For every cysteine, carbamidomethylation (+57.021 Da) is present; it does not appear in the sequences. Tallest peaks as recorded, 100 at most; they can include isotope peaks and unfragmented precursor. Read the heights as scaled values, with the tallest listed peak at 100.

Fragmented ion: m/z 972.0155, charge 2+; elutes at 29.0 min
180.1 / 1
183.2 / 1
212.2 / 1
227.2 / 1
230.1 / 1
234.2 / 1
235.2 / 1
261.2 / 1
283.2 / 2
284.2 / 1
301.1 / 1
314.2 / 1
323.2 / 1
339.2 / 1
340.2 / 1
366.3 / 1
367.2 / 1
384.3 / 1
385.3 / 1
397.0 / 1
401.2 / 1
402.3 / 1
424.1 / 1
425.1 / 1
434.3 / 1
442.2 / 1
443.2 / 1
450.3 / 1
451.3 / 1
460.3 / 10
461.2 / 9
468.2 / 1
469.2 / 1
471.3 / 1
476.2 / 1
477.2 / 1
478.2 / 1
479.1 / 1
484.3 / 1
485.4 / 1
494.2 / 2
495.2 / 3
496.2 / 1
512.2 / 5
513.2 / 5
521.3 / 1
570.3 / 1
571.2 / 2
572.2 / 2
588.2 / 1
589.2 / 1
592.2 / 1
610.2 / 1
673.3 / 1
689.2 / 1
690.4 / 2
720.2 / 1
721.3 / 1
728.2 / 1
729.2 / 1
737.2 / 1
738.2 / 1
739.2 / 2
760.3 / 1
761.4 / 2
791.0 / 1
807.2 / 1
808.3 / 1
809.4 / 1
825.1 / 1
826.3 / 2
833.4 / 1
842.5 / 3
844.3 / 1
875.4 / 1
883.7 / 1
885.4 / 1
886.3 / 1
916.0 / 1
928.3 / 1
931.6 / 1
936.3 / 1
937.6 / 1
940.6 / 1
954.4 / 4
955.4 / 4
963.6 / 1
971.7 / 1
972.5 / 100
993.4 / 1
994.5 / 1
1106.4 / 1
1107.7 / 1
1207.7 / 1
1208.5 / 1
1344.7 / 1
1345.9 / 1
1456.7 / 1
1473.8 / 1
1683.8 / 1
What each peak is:
* 434.3 = y4
* 521.3 = y5
* 592.2 = y6
* 993.4 = y10
* 1207.7 = y12
* 1344.7 = y13
* 842.5 = y16 2+
* 261.2 = b2
* 471.3 = b4
* 443.2 = a4
* 571.2 = a5
Ranking:
#1 IM(ox)PIQHTLSVQSASSTVK [very likely]
Modifications: oxidation on M2; Precursor error: -1.5 ppm; Source protein: MAP7 domain-containing protein 3 (MAP7D3, Q8IWC1); Location: 542-559

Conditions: The study covers Homo sapiens and Human coronavirus OC43. Sample details: strain: HEK293; material: cells. The sample was digested using trypsin. Acquisition: HCD on Orbitrap Fusion Lumos. Fragments were measured at unit resolution, so match them within 0.5 m/z.